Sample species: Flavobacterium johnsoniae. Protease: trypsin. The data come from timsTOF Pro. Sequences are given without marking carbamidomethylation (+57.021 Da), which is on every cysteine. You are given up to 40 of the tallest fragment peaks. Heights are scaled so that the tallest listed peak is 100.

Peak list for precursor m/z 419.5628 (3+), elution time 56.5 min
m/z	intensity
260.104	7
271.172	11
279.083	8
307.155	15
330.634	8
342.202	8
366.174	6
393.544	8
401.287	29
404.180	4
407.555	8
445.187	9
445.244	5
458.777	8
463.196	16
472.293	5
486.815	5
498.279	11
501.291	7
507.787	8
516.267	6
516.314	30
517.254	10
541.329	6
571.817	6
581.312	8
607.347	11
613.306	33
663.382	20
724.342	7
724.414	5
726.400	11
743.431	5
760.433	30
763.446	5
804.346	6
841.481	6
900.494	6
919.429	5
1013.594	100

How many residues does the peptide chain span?
10 amino acid residues.

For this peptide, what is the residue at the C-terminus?
Arginine, symbol R.

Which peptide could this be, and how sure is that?
NEPRPFDILR
Conf.: 99%

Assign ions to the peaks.
y2-NH3 (271.17); internal DIL (342.20); y3 (401.29); y7++ (458.78); internal PRPF (498.28); y4 (516.31); y9++ (571.82); internal PRPFD (613.31); y5 (663.38); b6-NH3 (724.34); y6 (760.43); y8 (1013.59)